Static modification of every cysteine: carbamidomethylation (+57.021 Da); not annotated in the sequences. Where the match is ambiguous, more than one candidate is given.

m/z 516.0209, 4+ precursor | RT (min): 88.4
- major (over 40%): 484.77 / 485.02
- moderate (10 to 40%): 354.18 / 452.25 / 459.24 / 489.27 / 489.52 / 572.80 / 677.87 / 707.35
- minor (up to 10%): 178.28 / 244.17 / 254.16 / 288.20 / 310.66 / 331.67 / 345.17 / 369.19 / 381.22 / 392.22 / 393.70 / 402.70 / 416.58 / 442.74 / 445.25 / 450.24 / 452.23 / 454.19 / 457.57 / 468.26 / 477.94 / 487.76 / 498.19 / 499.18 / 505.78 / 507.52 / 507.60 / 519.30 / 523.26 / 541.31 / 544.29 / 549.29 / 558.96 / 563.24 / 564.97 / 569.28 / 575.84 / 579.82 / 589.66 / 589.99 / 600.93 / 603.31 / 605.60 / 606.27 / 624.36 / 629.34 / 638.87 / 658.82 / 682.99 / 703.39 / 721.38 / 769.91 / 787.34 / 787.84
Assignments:
mz,ion
452.23,y7^2
544.29,y9^2
572.80,y10^2
629.34,y11^2
677.87,y12^2
452.25,y12^3
721.38,y13^2
769.91,y14^2
564.97,y16^3
603.31,y17^3
254.16,b2
369.19,b3
523.26,b5
310.66,b6^2
707.35,b7
354.18,b7^2
402.70,b8^2
459.24,b9^2
487.76,b10^2
579.82,b12^2
345.17,b7-H2O^2
393.70,b8-H2O^2
450.24,b9-H2O^2
Top candidate: RPDPGPSPLGAIP(ox)ELGCRR
Posterior probability: 65%
Observed mass: 2060.054 Da

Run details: Source organism: Mus musculus. Experimental condition: material: hippocampal synaptosomes; treatment: DSSO cross-linking. Enzymatic digestion was performed using trypsin. How were the spectra acquired? On LTQ Orbitrap, using CID.